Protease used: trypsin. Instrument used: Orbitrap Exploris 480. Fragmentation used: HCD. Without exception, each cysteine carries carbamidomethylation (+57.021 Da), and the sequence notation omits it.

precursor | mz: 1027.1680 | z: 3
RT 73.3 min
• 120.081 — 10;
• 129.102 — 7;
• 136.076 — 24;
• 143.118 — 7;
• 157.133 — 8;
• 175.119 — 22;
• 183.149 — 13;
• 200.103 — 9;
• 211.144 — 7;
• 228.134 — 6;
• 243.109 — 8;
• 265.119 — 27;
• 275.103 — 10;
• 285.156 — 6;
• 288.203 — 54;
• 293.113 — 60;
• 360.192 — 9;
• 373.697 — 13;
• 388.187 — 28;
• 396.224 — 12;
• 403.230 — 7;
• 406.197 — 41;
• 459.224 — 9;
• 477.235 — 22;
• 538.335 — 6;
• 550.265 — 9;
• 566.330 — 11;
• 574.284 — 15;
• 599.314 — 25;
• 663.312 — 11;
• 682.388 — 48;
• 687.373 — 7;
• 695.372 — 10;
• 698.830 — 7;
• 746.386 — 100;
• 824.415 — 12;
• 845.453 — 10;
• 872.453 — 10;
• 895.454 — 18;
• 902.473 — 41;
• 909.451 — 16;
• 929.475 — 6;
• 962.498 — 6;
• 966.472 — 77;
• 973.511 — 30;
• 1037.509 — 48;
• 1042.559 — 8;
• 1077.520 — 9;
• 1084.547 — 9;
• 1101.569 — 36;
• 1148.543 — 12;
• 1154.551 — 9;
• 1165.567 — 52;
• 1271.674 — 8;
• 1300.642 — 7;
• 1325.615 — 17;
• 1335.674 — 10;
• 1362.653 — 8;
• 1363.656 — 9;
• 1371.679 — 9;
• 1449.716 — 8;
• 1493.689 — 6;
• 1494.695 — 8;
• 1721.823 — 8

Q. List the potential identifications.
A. EYIAPIGQGIEEAMQNGIQAGYPVM(ox)DIR (prob. 0.99)

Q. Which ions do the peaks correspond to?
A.
| m/z | ion |
|---|---|
| 136.08 | immonium Y |
| 175.12 | y(1) |
| 183.15 | internal PI-CO |
| 200.10 | internal QA |
| 211.14 | internal PI |
| 243.11 | internal QN |
| 265.12 | a(2) |
| 275.10 | b(2)-H2O |
| 285.16 | internal NGI |
| 288.20 | y(2) |
| 293.11 | b(2) |
| 360.19 | internal YPV |
| 373.70 | y(6)²⁺ |
| 388.19 | b(3)-H2O |
| 396.22 | internal PIGQ |
| 403.23 | y(3) |
| 406.20 | b(3) |
| 459.22 | b(4)-H2O |
| 477.24 | b(4) |
| 550.27 | y(4) |
| 566.33 | internal PIGQGI |
| 574.28 | b(5) |
| 682.39 | y(6)-CH4SO |
| 687.37 | b(6) |
| 746.39 | y(6) |
| 845.45 | y(7)-CH4SO |
| 872.45 | b(8) |
| 902.47 | y(8)-CH4SO |
| 909.45 | y(7) |
| 929.48 | b(9) |
| 966.47 | y(8) |
| 973.51 | y(9)-CH4SO |
| 1037.51 | y(9) |
| 1042.56 | b(10) |
| 1101.57 | y(10)-CH4SO |
| 1148.54 | y(10)-NH3 |
| 1165.57 | y(10) |
| 1271.67 | y(12)-CH4SO |
| 1300.64 | b(12) |
| 1335.67 | y(12) |
| 1371.68 | b(13) |
| 1449.72 | y(13) |

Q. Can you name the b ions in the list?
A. b2, b3, b4, b5, b6, b8, b9, b10, b12 and b13.

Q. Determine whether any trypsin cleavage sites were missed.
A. Zero.

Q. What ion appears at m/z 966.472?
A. That peak, m/z 966.472, is y(8): the last 8 residues (GYPVMDIR), charge 1+.